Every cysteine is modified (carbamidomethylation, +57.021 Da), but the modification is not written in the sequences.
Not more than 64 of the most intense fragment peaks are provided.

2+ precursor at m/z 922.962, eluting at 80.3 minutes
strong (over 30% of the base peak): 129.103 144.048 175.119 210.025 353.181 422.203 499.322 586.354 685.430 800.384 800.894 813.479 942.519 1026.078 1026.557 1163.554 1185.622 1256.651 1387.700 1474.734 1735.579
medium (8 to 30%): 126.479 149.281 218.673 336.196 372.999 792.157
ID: ELQSMADQEQVSPAAIK
Estimated confidence: fairly confident
Mods: none
Chemical formula: C77H129N21O29S
Monoisotopic mass: 1843.8986 Da
Bonds covered: 9 of 16
Protein: Pyrroline-5-carboxylate reductase 1, mitochondrial (PYCR1, P32322)
Residues: 267-283
Taxon: Homo sapiens
Precursor neutral mass: 1843.909 Da
Residues whose order the peaks leave open: E1-Q3, D7-Q8, P13-K17
Assignments: 129.103 y1-H2O, 353.181 b3-H2O, 499.322 y5, 586.354 y6, 685.430 y7, 813.479 y8, 942.519 y9, 1185.622 y11, 1256.651 y12, 1387.700 y13, 1474.734 y14

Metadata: The sample was obtained from Homo sapiens. Sample conditions: strain: Huh7.5; material: hepatoma cells; treatment: transfected with eYFP-ATZ; extract: GFP-Trap pull-down of eYFP-ATZ. Proteolysis: trypsin. The peptide ions were fragmented by HCD.